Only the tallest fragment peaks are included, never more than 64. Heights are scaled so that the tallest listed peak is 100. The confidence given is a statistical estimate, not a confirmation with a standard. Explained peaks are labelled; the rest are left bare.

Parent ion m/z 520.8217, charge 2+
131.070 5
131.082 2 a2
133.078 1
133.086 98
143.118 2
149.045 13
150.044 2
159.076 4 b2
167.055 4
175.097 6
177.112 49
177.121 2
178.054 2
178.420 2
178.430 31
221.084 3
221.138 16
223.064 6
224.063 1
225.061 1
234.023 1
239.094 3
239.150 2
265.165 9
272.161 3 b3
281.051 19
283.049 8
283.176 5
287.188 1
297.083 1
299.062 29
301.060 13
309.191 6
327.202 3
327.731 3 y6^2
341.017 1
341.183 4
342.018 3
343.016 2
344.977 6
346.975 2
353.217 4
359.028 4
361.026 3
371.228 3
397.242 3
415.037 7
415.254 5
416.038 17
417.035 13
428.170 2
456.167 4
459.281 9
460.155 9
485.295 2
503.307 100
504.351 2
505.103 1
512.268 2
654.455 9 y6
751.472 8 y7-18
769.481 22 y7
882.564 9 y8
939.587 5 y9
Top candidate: TGIS[Formyl]PLALIK (0.40) or another sequence or form (0.60)
Observed mass: 1039.629 Da

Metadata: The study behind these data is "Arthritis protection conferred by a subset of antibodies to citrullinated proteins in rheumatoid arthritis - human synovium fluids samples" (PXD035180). This sample is of Homo sapiens origin. Experimental condition: material: synovial fluid, immunoprecipitated; clinical group: rheumatoid arthritis. Enzyme: trypsin. The measurements used Orbitrap Fusion Lumos as the mass spectrometer and HCD for fragmentation.